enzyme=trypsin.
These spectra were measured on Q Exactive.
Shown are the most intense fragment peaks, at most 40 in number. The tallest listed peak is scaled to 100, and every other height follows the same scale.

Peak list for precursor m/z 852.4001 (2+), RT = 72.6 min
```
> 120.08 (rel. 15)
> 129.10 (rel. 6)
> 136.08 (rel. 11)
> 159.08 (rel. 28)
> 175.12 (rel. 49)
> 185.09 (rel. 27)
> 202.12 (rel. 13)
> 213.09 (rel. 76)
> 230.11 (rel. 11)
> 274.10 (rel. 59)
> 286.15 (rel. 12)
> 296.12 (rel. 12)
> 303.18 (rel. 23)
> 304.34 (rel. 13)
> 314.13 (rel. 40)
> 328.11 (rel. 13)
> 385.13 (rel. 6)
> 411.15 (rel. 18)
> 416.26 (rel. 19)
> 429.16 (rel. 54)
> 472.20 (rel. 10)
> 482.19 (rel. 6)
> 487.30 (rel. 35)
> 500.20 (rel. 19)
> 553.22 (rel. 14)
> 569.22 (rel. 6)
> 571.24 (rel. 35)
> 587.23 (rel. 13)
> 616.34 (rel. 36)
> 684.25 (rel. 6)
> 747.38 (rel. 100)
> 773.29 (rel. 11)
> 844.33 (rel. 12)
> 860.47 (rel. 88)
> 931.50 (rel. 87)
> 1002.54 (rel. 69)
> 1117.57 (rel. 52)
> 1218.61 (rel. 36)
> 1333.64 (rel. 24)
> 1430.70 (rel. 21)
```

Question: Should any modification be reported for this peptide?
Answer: None.

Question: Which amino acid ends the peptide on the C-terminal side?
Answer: Residue: arginine (R).

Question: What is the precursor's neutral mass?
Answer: (m/z − 1.00728) × 2 = 1702.786 Da.

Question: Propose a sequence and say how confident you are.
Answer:
  TGDPDTDAAIMEAIQR, 99%

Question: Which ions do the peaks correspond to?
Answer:
* 747.38 = y6
* 860.47 = y7
* 931.50 = y8
* 213.09 = int(DP)
* 1002.54 = y9
* 274.10 = b3
* 429.16 = int(DPDT)
* 1117.57 = y10
* 175.12 = y1
* 314.13 = int(PDT)
* 616.34 = y5
* 1218.61 = y11
* 571.24 = int(PDTDAA)
* 487.30 = y4
* 159.08 = b2
* 185.09 = int(DP-CO)
* 1333.64 = y12
* 303.18 = y2
* 1430.70 = y13
* 500.20 = int(PDTDA)
* 416.26 = y3
* 328.11 = int(DPD)
* 587.23 = b6
* 844.33 = b9
* 286.15 = y2-NH3
* 296.12 = int(PDT-H2O)
* 773.29 = b8
* 684.25 = b7-H2O
* 569.22 = b6-H2O
* 385.13 = int(GDPD)